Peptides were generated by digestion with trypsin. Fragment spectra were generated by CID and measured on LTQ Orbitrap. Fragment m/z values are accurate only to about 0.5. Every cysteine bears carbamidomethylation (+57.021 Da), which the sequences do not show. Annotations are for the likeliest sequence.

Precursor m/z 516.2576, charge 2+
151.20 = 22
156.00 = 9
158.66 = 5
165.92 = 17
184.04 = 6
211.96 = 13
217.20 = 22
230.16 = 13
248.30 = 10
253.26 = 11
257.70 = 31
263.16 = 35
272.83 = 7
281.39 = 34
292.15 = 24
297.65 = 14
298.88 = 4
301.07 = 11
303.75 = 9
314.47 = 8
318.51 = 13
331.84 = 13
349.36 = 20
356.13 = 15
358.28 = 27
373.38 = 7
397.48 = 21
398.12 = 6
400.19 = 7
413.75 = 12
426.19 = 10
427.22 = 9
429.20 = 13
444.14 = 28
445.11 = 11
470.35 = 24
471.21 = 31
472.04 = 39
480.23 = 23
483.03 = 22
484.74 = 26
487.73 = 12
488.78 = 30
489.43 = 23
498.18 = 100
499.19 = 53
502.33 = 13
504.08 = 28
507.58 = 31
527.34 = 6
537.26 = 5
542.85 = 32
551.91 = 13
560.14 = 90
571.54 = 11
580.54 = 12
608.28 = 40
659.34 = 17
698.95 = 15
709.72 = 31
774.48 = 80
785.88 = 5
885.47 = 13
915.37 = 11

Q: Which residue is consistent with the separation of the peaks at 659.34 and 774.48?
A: They sit 115.14 apart, and that matches aspartate (D) (residue mass 115.03).

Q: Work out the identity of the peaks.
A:
* 560.14 = y4
* 774.48 = y6
* 472.04 = b4
* 542.85 = b5
* 507.58 = precursor-H2O^2
* 257.70 = b2
* 471.21 = y3-H2O
* 659.34 = y5
* 230.16 = a2

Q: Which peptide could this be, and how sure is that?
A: WADVAWQR
Estimated probability: 0.90
Lower-ranked matches: nothing close

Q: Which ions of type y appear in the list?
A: y4, y5 and y6.

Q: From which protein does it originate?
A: NADPH-dependent 7-cyano-7-deazaguanine reductase (queF, A0A2T5IBA1), residues 145 to 152.

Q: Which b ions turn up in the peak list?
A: b2, b4 and b5.